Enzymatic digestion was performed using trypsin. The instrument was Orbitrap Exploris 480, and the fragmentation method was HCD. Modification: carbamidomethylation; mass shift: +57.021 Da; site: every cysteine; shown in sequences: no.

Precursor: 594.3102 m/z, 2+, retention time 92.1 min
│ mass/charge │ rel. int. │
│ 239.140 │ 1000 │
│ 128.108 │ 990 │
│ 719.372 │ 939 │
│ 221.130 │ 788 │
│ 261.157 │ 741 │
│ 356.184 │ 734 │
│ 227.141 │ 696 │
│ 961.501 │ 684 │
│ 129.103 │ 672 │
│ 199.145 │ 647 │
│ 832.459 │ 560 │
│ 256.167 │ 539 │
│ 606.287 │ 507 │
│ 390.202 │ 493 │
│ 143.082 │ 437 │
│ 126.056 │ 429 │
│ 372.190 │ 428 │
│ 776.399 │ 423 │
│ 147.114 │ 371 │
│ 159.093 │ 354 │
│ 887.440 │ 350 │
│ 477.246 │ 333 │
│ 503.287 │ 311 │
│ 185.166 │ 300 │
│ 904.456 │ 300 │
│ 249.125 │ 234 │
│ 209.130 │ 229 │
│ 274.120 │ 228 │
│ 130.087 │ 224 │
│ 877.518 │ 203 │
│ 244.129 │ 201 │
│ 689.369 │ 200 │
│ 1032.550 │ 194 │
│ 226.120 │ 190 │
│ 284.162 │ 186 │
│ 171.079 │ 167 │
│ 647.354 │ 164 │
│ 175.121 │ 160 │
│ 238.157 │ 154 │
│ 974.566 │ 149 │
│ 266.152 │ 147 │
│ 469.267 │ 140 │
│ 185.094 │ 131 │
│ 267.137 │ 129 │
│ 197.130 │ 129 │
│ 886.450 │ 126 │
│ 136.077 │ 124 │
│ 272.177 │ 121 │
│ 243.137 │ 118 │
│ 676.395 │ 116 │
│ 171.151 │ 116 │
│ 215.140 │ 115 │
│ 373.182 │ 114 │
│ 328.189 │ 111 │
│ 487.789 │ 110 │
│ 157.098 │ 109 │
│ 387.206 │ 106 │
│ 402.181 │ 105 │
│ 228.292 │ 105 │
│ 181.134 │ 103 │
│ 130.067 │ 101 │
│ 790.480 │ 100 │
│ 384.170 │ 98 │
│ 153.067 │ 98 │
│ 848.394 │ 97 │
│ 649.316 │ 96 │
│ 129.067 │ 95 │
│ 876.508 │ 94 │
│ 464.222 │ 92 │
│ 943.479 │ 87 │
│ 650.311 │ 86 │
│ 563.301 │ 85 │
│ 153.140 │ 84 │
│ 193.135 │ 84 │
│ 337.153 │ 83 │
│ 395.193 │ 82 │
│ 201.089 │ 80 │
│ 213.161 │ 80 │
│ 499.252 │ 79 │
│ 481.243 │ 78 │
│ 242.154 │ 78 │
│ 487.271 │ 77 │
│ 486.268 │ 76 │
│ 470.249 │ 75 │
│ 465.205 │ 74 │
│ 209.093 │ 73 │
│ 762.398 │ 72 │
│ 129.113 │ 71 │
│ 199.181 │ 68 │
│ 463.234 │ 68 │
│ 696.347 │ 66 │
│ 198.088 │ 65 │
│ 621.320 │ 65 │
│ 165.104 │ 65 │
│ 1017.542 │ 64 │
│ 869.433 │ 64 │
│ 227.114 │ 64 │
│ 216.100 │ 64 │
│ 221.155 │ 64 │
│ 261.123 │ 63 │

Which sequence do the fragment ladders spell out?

The neutral mass of the precursor (m/z 594.3102, 2+) is 1186.606 Da.

y series, read from the C-terminus, starting from water plus a proton (19.018):
y1 147.114: +128.096 = K
y2 261.157: +114.043 = N
y3 390.202: +129.045 = E
y4 503.287: +113.085 = L/I
y5 689.369: +186.082 = W
y6 776.399: +87.030 = S
y7 904.456: +128.057 = Q
y8 1017.542: +113.086 = L/I
From: last y ion; to: whole peptide (MH+); difference: 170.07 = Q with the terminal +42.01

Beginning at a proton (1.007), read the b ions from the N-terminus:
b1 171.079: +170.072 = Q with the terminal +42.01
b2 284.162: +113.083 = L/I
b4 499.252: +215.090 = a gap that fits N + T, or Q + S (order open)

Record: peptide [Acetyl]-QIQSWIENK, matched; mass 1186.598 Da, calculated. The mass differences alone cannot distinguish L from I.

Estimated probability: 0.85
Assignments:
129.103,y1-H2O
130.087,y1-NH3
143.082,a1
147.114,y1
159.093,imm W
171.079,b1
244.129,y2-NH3
256.167,a2
261.157,y2
266.152,b2-H2O
267.137,b2-NH3
284.162,b2
372.190,y3-H2O
384.170,internal QSW-H2O
387.206,internal SWI
390.202,y3
395.193,b3-NH3
402.181,internal QSW
481.243,b4-H2O
499.252,b4
503.287,y4
689.369,y5
776.399,y6
886.450,y7-H2O
887.440,y7-NH3
904.456,y7
1017.542,y8